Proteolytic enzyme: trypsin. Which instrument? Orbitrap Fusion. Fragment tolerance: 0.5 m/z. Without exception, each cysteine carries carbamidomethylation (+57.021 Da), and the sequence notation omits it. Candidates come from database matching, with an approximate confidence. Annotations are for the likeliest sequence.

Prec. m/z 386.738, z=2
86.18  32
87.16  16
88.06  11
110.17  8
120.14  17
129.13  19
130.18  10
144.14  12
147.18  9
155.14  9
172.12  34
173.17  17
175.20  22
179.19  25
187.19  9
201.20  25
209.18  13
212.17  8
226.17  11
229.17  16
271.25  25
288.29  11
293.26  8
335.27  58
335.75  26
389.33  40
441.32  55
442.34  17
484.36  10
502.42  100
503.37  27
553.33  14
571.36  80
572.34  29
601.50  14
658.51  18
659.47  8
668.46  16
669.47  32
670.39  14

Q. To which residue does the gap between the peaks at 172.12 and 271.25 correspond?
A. The step is 99.13; valine (V) has residue mass 99.07 and matches it.

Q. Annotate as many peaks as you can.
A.
502.42	y4
389.33	y3
172.12	b2
86.18	imm(L/I)
503.37	y4 isotope
271.25	b3
175.20	y1
658.51	y6
601.50	y5
144.14	a2
288.29	y2
484.36	y4-H2O
155.14	b2-NH3
659.47	y6 isotope

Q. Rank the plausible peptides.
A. NGVLTLR
Assignment confidence: firm, 99%